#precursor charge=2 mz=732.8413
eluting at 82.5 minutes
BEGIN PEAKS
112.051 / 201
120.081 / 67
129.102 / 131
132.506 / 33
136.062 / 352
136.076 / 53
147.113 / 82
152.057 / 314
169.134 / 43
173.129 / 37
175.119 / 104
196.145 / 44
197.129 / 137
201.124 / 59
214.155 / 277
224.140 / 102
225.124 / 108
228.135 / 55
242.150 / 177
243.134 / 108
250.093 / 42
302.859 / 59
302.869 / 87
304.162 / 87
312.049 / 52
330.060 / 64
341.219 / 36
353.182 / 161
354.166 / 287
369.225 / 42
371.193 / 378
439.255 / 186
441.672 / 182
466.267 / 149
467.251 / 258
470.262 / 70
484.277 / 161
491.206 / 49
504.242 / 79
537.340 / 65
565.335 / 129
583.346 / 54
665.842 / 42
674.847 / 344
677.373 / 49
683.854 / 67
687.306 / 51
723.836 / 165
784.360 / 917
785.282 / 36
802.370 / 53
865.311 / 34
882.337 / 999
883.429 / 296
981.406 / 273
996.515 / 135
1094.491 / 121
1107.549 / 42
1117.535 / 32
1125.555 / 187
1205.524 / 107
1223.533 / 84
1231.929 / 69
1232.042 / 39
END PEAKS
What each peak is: 175.119: y(1) +R | 304.162: y(2) +E | 504.242: y(4) +AE | 785.282: y(6) +NS[Phospho] | 882.337: y(7) +P | 441.672: y(7) 2+ | 981.406: y(8) +V | 491.206: y(8) 2+ | 1094.491: y(9) +I | 1223.533: y(10) +E | 242.150: b(2) +QL | 371.193: b(3) +E | 484.277: b(4) +I | 583.346: b(5) +V | 687.306: y(6)-H3PO4 | 784.360: y(7)-H3PO4 | 865.311: y(7)-NH3 | 883.429: y(8)-H3PO4 | 996.515: y(9)-H3PO4 | 1125.555: y(10)-H3PO4 | 1205.524: y(10)-H2O | 224.140: b(2)-H2O | 225.124: b(2)-NH3 | 353.182: b(3)-H2O | 354.166: b(3)-NH3 | 466.267: b(4)-H2O | 467.251: b(4)-NH3 | 565.335: b(5)-H2O | 214.155: a(2) | 683.854: parent-H3PO4 2+ | 723.836: parent-H2O 2+ | 169.134: int(VP-CO) | 197.129: int(VP) | 243.134: int(LE) | 439.255: int(EIVP)
Suggested sequence: QLEIVPNS[Phospho]AEER
Confidence in the match: 99%
Could also be: -
Calculated monoisotopic mass: 1463.6657 Da | Error: +1.6 ppm | Intensity explained: 72% | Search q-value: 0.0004 | Measured neutral mass: 1463.668 Da | Peptide ends: one end was not made by the enzyme

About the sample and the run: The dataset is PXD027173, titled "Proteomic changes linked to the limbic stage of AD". The sample was sourced from Homo sapiens. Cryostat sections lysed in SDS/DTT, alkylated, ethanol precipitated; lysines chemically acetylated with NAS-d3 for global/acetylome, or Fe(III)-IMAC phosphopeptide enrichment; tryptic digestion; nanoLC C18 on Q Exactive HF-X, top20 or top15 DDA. The proteins underwent trypsin digestion. Fragmentation | HCD.